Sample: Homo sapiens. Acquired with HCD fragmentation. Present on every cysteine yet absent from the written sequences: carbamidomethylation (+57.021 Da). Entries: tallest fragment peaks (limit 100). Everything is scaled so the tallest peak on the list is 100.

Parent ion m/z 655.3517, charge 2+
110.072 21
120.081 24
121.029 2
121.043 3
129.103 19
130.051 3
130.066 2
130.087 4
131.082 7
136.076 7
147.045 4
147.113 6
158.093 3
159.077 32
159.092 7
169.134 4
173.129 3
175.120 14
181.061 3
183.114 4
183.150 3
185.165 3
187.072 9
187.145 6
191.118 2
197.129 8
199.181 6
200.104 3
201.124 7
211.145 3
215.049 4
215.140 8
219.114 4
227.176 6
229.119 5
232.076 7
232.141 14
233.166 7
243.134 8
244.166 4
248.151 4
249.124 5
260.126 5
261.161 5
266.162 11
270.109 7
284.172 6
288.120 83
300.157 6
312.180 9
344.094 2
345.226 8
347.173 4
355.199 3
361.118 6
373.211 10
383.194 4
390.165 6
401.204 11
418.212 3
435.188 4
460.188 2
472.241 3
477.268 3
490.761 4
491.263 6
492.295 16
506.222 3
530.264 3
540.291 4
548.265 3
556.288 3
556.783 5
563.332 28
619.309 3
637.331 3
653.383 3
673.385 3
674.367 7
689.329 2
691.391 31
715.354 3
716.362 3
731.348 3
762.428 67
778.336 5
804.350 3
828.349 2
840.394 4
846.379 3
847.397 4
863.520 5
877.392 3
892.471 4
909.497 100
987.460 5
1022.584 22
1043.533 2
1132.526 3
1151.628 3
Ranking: {"TGEIFAQAFLGR": 0.99}
Modified residues: none
Formula: C60H92N16O17
Calculated mass: 1308.6826 Da
Share of listed intensity explained: 65%
Protein: Hydroperoxide isomerase ALOXE3 (ALOXE3, Q9BYJ1)
Protein's organism: Homo sapiens
Observed mass: 1308.689 Da
Residues whose order the peaks leave open: T1-G2
Assigned peaks: {"imm(F)": 120.08, "a2+": 131.08, "y1-NH3+": 158.09, "b2+": 159.08, "y1+": 175.12, "internal GE": 187.07, "internal FA-CO": 191.12, "internal AQ": 200.10, "internal EI-CO": 215.14, "internal FA": 219.11, "y2+": 232.14, "internal IF-CO": 233.17, "internal EI": 243.13, "a3+": 260.13, "internal IF": 261.16, "b3-H2O+": 270.11, "b3+": 288.12, "internal GEI": 300.16, "y3+": 345.23, "internal FAQ": 347.17, "a4+": 373.21, "b4-H2O+": 383.19, "b4+": 401.20, "internal FAQA": 418.21, "y4+": 492.30, "b5-H2O+": 530.26, "y5+": 563.33, "b6+": 619.31, "y6-NH3+": 674.37, "y6+": 691.39, "y7+": 762.43, "y8-NH3+": 892.47, "y8+": 909.50, "y9+": 1022.58, "y10+": 1151.63}